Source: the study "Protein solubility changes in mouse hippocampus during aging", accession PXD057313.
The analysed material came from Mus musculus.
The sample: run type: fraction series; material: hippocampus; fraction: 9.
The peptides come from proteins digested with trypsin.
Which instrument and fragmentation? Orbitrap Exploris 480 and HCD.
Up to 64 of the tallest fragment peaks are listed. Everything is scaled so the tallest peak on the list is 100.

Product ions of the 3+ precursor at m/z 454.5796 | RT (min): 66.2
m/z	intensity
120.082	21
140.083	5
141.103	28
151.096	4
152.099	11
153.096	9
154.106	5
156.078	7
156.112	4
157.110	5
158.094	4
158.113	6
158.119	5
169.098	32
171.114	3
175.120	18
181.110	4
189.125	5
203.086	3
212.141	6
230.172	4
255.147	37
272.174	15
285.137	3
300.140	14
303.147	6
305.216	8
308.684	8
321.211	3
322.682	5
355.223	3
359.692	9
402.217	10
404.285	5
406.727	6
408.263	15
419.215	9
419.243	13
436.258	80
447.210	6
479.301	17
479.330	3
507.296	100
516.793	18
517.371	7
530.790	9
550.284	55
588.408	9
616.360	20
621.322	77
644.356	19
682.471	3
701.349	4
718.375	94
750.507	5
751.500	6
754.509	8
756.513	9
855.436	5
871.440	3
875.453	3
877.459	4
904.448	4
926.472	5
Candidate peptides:
1. (tmtpro)-MAHPAMFPR: 99%
Formula: C55[13C]7H97N15[15N]2O13S2
Theoretical neutral mass: 1360.7069 Da
Precursor mass error: +7.4 ppm
Share of listed intensity explained: 78%
Bond coverage: 8 of 8
Protein match: TSC22 domain family protein 1 (Tsc22d1, P62500)
Order not shown by the fragments: none
Labelled peaks:
imm F: 120.08
internal PA-CO: 141.10
y1-H2O: 157.11
y1-NH3: 158.09
internal PA: 169.10
y1: 175.12
internal AM: 203.09
y2-NH3: 255.15
y2: 272.17
internal PAM: 300.14
intact tag: 305.22
b3^2: 322.68
y6^2: 359.69
y3-NH3: 402.22
b5^2: 406.73
a1: 408.26
y3: 419.24
b1: 436.26
internal PAMF: 447.21
a2: 479.30
b2: 507.30
y4: 550.28
a3: 616.36
y5: 621.32
b3: 644.36
y6-NH3: 701.35
y6: 718.38
y7: 855.44
y8: 926.47